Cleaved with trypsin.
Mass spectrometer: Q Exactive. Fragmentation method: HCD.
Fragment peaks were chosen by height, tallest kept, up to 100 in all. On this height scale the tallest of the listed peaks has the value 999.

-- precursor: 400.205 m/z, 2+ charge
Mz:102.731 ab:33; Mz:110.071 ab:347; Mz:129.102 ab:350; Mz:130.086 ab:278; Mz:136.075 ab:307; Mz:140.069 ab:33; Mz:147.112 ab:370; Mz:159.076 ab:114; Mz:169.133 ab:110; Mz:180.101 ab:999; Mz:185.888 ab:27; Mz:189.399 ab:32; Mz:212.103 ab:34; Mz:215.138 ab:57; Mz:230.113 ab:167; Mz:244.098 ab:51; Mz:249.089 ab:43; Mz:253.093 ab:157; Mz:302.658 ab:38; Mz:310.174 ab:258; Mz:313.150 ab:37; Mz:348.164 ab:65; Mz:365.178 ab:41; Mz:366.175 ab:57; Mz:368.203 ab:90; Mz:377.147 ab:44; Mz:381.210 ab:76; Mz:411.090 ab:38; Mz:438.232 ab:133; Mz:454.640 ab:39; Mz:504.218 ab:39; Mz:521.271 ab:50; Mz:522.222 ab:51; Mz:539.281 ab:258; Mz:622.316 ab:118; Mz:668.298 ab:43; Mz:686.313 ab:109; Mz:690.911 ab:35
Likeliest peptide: LM(ox)TGAYK - 0.99
PTMs: oxidation on M2
Intensity explained: 52%
Labelled peaks: y1+ 147.11, y1-H2O+ 129.10, immonium Y 136.08, y1-NH3+ 130.09, y2+ 310.17, y5+ 539.28, internal TGA 230.11, y4+ 438.23, y6-CH4SO+ 622.32, y6+ 686.31, precursor-CH4SO++ 368.20, y3+ 381.21, y5-H2O+ 521.27, internal M(ox)TGA 377.15, y6-H2O+ 668.30, internal TGA-H2O 212.10